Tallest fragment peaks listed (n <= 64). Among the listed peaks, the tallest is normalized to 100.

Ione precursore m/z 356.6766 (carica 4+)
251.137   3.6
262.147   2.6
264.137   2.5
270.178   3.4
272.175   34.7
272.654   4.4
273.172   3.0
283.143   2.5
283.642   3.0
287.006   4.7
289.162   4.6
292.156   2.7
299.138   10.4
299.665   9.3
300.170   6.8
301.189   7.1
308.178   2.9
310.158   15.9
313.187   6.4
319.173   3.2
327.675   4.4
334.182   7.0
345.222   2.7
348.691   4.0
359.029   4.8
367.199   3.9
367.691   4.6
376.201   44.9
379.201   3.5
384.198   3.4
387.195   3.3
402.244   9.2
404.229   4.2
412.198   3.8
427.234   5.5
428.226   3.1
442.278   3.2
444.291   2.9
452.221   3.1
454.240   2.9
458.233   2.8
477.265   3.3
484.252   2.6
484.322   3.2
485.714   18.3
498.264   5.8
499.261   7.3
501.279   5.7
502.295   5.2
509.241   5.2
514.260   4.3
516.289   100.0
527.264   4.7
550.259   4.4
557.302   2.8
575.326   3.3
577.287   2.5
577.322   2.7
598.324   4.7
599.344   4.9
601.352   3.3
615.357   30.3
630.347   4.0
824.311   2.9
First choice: IQANMDPAHRDR - 90%
Formula: C57H94N22O19S | Mass error: -0.9 ppm | Bonds covered: 5 of 11 | Protein match: Peptide chain release factor 3 (prfC, A0AAE6G4P0) | Residues the ladder does not order: I1-A3, M5-D6, H9-R12
Ion assignments: y6 3+ 251.14, y4-NH3 2+ 283.64, y4 2+ 292.16, b3 313.19, y5 2+ 327.68, y6-H2O 2+ 367.20, y6-NH3 2+ 367.69, y6 2+ 376.20, b4 427.23

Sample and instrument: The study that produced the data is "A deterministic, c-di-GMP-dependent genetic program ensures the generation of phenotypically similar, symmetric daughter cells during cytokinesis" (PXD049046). The specimen is from Myxococcus xanthus. Conditions of this sample: material: cells; treatment: biotin 100 µM and cephalexin 35 µg/ml; time: 4 h; medium: 1% CTT liquid medium; extract: streptavidin enrichment of biotinylated proteins, on-bead tryptic digest. Proteolysis was carried out with trypsin. Instrument: Orbitrap Exploris 480; fragmentation: HCD.